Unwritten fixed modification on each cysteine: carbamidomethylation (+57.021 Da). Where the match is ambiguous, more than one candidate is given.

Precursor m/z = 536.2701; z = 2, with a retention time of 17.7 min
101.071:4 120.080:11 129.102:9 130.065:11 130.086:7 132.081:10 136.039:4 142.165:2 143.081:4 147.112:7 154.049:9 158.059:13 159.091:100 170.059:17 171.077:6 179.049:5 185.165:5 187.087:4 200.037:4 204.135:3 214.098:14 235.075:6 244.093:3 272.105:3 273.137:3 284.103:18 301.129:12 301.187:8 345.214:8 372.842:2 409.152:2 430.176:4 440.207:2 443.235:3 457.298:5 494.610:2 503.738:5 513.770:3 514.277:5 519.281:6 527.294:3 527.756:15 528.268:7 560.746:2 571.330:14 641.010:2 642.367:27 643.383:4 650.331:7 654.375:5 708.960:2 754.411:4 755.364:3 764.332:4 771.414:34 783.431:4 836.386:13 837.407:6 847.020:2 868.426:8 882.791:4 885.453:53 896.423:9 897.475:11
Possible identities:
* WNEANRPGK: 99%
Modified residues: none | Formula: C46H70N16O14 | Calculated monoisotopic mass: 1070.5257 Da | Explained intensity: 56% | Backbone bonds with an ion: 7 of 8 | Protein match: Coagulation factor VIII (F8, P00451) | Protein positions: 1554-1562 | Residues the ladder does not order: N5-R6
Peak labels:
- 129.10: y1-H2O+
- 130.09: y1-NH3+
- 147.11: y1+
- 159.09: W immonium
- 204.14: y2+
- 244.09: internal-NE
- 273.14: a2+
- 284.10: b2-NH3+
- 301.13: b2+
- 301.19: y3+
- 430.18: b3+
- 443.24: y8++
- 527.76: p-NH3++
- 571.33: y5+
- 642.37: y6+
- 771.41: y7+
- 868.43: y8-NH3+
- 885.45: y8+

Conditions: Sample origin: Homo sapiens. The proteins underwent trypsin digestion. The fragmentation method was HCD.